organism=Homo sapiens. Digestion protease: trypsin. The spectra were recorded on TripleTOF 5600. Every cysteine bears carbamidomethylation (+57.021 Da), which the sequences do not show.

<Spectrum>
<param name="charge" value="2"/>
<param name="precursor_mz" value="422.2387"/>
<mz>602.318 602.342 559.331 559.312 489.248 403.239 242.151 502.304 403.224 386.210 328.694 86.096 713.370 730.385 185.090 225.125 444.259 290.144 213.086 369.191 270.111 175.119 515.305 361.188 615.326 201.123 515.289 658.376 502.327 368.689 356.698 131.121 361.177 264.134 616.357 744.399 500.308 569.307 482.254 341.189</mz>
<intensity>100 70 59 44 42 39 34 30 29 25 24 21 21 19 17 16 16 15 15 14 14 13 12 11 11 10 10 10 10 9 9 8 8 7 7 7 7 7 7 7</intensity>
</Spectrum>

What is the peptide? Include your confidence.
* LQLQADR [0.95]

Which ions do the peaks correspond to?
{"175.119": "y1 +R", "290.144": "y2 +D", "361.188": "y3 +A", "489.248": "y4 +Q", "602.318": "y5 +L", "730.385": "y6 +Q", "242.151": "b2 +LQ", "713.370": "y6-NH3", "225.125": "b2-NH3", "86.096": "L/I immonium"}

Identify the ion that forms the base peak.
Ion: y5. m/z: 602.318. Corresponds to the last 5 residues (LQADR), charge 1+.